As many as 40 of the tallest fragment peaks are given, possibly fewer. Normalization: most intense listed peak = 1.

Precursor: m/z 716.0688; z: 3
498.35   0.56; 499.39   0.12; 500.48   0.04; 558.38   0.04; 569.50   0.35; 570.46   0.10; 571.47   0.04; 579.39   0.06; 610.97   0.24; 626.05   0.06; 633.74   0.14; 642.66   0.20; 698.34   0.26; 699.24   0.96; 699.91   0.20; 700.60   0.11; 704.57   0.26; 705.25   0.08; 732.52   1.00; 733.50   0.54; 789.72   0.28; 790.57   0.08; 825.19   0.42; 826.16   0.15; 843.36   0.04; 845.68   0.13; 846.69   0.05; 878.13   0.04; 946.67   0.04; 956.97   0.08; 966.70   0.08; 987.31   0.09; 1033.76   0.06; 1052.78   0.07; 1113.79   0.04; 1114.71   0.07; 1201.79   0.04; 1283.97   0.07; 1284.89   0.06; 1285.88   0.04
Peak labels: 498.35: y4, 499.39: y4 13C, 569.50: y5, 570.46: y5 13C, 579.39: b5, 642.66: b12-H2O 2+, 699.24: b13-H2O 2+, 705.25: y12 2+, 732.52: y6, 733.50: y6 13C, 789.72: b14 2+, 825.19: b15 2+, 845.68: y7, 846.69: y7 13C, 946.67: y8, 966.70: b9, 1033.76: y9, 1113.79: b10
Proposed peptide: (cam)-VPIIVTGNDFSTLYAPLIR
How sure: about even, 55%
Other contenders: (cam)-VPIIVTGNDFSTLYAPLLR (less likely, 5%)
The sequence fits with Ile and with Leu.

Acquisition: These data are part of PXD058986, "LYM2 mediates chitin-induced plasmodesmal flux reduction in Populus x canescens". Sample source (organism): Populus tremula x Populus alba. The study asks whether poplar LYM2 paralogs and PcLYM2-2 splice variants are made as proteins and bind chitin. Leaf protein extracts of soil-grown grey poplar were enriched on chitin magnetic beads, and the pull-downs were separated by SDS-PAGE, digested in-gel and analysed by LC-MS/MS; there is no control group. Recorded for this sample: strain: INRA 717-1B4; material: leaf; extract: chitin bead affinity pull-down, SDS-PAGE gel slice in-gel tryptic digest. The digesting enzyme was trypsin. The instrument in this experiment was LTQ Orbitrap Velos. Fragment tolerance: 0.5 m/z.